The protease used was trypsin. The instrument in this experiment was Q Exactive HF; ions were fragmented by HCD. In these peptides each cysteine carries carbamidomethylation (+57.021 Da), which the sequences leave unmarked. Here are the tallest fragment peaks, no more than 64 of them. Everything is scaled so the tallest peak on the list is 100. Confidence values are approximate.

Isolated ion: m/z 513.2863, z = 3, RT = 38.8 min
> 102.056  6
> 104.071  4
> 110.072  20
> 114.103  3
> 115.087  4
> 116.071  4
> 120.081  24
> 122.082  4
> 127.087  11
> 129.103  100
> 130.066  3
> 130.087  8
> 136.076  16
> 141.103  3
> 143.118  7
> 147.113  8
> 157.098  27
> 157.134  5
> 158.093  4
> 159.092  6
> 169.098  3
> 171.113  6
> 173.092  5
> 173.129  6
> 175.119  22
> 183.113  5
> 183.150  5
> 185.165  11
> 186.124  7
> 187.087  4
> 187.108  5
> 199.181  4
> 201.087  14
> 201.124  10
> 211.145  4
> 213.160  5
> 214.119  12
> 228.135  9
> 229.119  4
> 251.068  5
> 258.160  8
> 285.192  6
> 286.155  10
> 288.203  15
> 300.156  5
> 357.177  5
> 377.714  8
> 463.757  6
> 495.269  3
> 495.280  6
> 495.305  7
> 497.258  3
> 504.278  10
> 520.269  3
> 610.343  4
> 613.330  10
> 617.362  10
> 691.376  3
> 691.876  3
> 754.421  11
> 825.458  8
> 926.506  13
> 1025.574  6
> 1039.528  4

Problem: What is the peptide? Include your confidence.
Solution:
  GVGVAEVTAHISELR: almost certain, 99%

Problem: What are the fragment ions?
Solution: 102.056 is imm. E, 110.072 is imm. H, 129.103 is a2, 143.118 is int. VA-CO, 157.098 is b2, 158.093 is y1-NH3, 171.113 is int. VA, 173.092 is int. TA, 173.129 is int. VT-CO, 175.119 is y1, 183.113 is int. VT-H2O, 186.124 is a3, 201.087 is int. AE, 201.124 is int. VT, 214.119 is b3, 228.135 is int. GVA, 229.119 is int. EV, 288.203 is y2, 300.156 is int. VAE, 357.177 is int. GVAE, 377.714 is y6²⁺, 463.757 is y8²⁺, 504.278 is y4, 613.330 is y11²⁺, 617.362 is y5, 691.376 is y13²⁺, 691.876 is y13²⁺+i, 754.421 is y6, 825.458 is y7, 926.506 is y8, 1025.574 is y9

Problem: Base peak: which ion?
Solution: The peak at m/z 129.103 is the ion a2, which here means the first 2 residues (GV), charge 1+, minus CO.

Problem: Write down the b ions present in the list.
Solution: b2 and b3.

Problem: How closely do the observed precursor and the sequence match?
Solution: The theoretical m/z is 513.2826, which gives an error of +7.2 ppm.

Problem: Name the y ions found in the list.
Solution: y1, y2, y4, y5, y6, y7, y8, y9, y11 and y13.